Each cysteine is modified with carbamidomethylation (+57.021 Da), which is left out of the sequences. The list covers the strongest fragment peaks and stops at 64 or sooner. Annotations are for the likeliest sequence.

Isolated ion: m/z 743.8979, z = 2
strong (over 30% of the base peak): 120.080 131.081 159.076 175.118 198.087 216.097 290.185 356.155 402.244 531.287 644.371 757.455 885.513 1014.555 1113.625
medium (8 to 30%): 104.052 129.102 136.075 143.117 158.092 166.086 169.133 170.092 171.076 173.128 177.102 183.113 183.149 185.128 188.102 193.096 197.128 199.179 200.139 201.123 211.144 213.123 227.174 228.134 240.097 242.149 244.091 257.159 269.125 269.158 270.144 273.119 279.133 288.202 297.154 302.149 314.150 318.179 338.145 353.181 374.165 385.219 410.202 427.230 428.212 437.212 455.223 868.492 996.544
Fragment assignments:
y8	1014.555
y5	644.371
b4-H2O	356.155
int NT-H2O	198.087
y4	531.287
y7	885.513
y6	757.455
y1	175.118
y3	402.244
int NT	216.097
a2	131.081
b2	159.076
y9	1113.625
b5-H2O	455.223
b4	374.165
int TV	201.123
int TV-CO	173.128
y2	288.202
y3-NH3	385.219
y8-H2O	996.544
y7-NH3	868.492
b3	273.119
int TV-H2O	183.113
y1-NH3	158.092
int II	227.174
int II-CO	199.179
int NL-CO	200.139
int NT-CO	188.102
int QI	242.149
int EN	244.091
int NL	228.134
Sequence: SANTVEQIIENLR
How sure: near certain
Could also be: nothing close
Elemental formula: C62H107N19O23
Calculated monoisotopic mass: 1485.7787 Da
Precursor mass error: +1.7 ppm
Explained intensity: 63%
Bond coverage: 11 of 12
Precursor neutral mass: 1485.781 Da
Termini: one end was not made by the enzyme

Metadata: Protease used: trypsin. Ions fragmented via HCD.